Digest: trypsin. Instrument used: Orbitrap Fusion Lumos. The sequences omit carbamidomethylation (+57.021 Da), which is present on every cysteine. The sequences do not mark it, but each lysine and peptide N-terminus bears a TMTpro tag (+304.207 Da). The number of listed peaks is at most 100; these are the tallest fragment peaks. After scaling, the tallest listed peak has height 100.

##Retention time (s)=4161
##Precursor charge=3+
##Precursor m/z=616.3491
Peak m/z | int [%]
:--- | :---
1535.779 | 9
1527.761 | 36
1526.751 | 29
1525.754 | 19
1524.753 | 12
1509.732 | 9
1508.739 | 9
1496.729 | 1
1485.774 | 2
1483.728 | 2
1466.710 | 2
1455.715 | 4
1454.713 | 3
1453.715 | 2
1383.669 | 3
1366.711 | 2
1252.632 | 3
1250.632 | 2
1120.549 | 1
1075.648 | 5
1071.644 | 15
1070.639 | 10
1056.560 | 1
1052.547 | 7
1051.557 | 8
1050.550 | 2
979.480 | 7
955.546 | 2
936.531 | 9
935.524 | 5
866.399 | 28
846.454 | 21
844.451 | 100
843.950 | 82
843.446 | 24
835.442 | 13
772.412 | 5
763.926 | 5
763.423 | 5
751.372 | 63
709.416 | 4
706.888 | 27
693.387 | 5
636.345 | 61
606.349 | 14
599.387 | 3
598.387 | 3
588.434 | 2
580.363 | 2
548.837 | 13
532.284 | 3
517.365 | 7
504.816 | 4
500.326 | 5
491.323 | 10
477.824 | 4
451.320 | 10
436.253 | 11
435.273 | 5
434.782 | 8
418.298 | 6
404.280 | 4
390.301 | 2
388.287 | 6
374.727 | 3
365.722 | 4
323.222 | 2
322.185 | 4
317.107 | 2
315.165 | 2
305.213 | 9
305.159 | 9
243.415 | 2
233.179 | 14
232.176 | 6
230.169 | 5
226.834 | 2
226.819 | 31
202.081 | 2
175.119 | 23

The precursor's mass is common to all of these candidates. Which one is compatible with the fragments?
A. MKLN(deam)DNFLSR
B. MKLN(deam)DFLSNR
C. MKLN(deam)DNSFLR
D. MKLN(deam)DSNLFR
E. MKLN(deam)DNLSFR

D - MKLN(deam)DSNLFR.

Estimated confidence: high
Fragment matches: 175.119 y1 | 322.185 y2 | 435.273 y3 | 636.345 y5 | 751.372 y6 | 866.399 y7 | 979.480 y8 | 436.253 b1 | 434.782 b2++ | 491.323 b3++ | 548.837 b4++ | 606.349 b5++ | 706.888 b7++ | 763.423 b8++ | 305.159 y2-NH3 | 532.284 y4-NH3 | 315.165 int. SNL | 317.107 int. DSN | 305.213 intact tag | 763.926 b8++ isotope